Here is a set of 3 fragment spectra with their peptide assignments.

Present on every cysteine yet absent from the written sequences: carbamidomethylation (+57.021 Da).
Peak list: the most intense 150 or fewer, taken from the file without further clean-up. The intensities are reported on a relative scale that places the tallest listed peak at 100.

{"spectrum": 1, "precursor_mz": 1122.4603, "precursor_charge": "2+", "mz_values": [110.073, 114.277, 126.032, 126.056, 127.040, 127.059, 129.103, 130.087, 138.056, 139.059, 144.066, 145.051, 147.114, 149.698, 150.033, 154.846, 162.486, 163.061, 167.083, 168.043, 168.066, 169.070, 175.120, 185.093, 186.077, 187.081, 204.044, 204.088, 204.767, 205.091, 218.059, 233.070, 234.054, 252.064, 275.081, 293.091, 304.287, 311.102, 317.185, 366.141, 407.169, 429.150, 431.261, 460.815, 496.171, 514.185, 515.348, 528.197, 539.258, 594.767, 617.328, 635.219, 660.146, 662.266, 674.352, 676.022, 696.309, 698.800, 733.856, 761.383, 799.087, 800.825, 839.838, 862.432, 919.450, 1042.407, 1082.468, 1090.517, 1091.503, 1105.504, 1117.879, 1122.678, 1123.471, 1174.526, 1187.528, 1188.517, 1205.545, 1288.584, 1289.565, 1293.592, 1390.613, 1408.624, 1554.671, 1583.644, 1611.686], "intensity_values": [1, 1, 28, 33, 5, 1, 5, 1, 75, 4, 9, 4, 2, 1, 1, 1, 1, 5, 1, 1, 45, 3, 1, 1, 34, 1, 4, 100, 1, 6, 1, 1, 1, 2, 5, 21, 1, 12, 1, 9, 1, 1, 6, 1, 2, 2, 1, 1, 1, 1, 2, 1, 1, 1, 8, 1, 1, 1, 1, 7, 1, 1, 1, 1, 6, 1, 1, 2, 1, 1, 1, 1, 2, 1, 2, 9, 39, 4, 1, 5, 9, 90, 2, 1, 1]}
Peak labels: 129.103 y1-H2O, 138.056 HexNAc fragment, 139.059 HexNAc fragment isotope, 144.066 HexNAc fragment, 147.114 y1, 168.066 HexNAc-2H2O, 169.070 HexNAc-2H2O isotope, 186.077 HexNAc-H2O, 187.081 HexNAc-H2O isotope, 204.088 HexNAc, 205.091 HexNAc isotope, 366.141 HexHexNAc, 431.261 y4, 514.185 b6-H2O, 617.328 y6, 674.352 y7, 761.383 y8, 919.450 y10, 1090.517 y12, 1205.545 Y0, 1408.624 Y1, 1554.671 Y1+Fuc
Best hit: DGN[+1038.3751]GTSGGEGNIK
ID confidence: 90%

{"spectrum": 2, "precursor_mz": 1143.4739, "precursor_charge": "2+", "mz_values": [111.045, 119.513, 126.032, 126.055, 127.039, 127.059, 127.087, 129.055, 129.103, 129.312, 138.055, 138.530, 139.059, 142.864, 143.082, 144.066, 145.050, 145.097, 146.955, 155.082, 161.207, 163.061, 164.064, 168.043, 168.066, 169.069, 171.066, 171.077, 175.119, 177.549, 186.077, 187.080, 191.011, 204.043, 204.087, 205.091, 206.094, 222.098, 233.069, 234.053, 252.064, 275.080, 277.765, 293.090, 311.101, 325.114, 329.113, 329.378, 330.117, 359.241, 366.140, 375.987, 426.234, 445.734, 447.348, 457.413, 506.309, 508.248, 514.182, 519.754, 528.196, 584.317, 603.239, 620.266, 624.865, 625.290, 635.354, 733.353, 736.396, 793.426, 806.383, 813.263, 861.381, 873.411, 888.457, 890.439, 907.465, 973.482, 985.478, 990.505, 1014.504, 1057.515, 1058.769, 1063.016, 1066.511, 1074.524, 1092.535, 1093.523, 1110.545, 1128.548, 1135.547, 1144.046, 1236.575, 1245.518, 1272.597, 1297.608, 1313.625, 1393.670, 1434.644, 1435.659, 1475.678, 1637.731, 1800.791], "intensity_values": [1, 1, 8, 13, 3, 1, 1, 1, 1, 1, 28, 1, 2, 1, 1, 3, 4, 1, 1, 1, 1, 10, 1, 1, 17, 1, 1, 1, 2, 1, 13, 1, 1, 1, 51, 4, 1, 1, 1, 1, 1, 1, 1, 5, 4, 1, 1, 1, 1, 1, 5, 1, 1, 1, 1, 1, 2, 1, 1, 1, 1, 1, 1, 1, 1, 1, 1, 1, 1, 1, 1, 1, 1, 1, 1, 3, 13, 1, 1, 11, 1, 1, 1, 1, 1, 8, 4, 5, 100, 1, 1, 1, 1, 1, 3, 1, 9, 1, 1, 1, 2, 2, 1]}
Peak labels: 138.055 HexNAc fragment, 139.059 HexNAc fragment isotope, 144.066 HexNAc fragment, 168.066 HexNAc-2H2O, 169.069 HexNAc-2H2O isotope, 175.119 y1, 186.077 HexNAc-H2O, 187.080 HexNAc-H2O isotope, 204.087 HexNAc, 205.091 HexNAc isotope, 206.094 HexNAc 2nd isotope, 366.140 HexHexNAc, 506.309 y4, 793.426 y7, 907.465 Y0, 1110.545 Y1, 1313.625 Y2, 1475.678 Y3, 1637.731 Y4
Best hit: N[+1378.4757]GTEFAIR
ID confidence: 90%

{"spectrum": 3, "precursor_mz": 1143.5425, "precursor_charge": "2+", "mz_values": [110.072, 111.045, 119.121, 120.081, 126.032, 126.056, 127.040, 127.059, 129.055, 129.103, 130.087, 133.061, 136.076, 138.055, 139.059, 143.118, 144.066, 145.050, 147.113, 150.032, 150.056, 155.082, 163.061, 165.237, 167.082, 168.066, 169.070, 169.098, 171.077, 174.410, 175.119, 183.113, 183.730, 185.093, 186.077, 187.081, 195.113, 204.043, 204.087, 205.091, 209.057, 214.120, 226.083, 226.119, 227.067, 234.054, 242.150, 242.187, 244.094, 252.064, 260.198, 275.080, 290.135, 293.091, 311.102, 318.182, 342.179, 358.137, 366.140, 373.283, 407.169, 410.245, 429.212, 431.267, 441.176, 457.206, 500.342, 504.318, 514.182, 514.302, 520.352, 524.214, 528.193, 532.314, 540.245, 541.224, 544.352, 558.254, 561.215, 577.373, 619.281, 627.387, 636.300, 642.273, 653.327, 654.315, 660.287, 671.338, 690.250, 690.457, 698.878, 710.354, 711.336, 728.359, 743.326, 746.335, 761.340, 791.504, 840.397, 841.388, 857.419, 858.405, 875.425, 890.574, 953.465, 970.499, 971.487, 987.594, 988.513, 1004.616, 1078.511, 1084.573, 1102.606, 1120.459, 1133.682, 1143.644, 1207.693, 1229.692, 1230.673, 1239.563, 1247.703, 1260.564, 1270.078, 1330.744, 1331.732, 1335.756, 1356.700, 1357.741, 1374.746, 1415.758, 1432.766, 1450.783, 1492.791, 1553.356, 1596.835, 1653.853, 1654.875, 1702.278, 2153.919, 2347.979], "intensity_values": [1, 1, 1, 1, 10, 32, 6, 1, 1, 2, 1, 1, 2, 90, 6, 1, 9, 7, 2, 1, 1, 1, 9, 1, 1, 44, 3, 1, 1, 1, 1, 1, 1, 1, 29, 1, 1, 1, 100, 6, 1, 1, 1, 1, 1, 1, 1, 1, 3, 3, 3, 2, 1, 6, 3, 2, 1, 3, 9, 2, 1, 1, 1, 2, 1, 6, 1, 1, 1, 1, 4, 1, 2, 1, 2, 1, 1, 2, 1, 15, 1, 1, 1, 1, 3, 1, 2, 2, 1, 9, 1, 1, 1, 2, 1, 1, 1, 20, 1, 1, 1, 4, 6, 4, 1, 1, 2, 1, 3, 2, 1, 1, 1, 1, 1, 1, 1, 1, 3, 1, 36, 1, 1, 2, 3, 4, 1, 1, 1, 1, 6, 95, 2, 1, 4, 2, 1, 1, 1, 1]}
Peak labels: 129.103 y1-H2O, 138.055 HexNAc fragment, 139.059 HexNAc fragment isotope, 144.066 HexNAc fragment, 147.113 y1, 168.066 HexNAc-2H2O, 169.070 HexNAc-2H2O isotope, 186.077 HexNAc-H2O, 187.081 HexNAc-H2O isotope, 204.087 HexNAc, 205.091 HexNAc isotope, 214.120 internal-NV, 242.187 y2-H2O, 244.094 b2, 260.198 y2, 318.182 internal-LGF, 342.179 internal-QNV, 358.137 b3, 366.140 HexHexNAc, 373.283 y3, 429.212 a4, 431.267 internal-LGFI, 457.206 b4, 520.352 y4, 528.193 Hex2HexNAc, 540.245 b5-H2O, 558.254 b5, 577.373 y5, 653.327 b6-H2O, 671.338 b6, 690.457 y6, 728.359 b7, 791.504 y7, 858.405 b8-NH3, 875.425 b8, 890.574 y8, 971.487 b9-NH3, 988.513 b9, 1004.616 y9, 1247.703 Y0, 1450.783 Y1, 1596.835 Y1+Fuc, 1653.853 Y2
Best hit: DQN[+1038.3751]VTLGFILK
ID confidence: 90%

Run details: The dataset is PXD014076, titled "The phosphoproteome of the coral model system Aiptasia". The sample analysed here came from Exaiptasia diaphana. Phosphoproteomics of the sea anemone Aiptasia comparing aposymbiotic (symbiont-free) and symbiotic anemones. Proteins were cut into peptides with trypsin. Charge deconvolution was applied to those fragments whose charge was readable.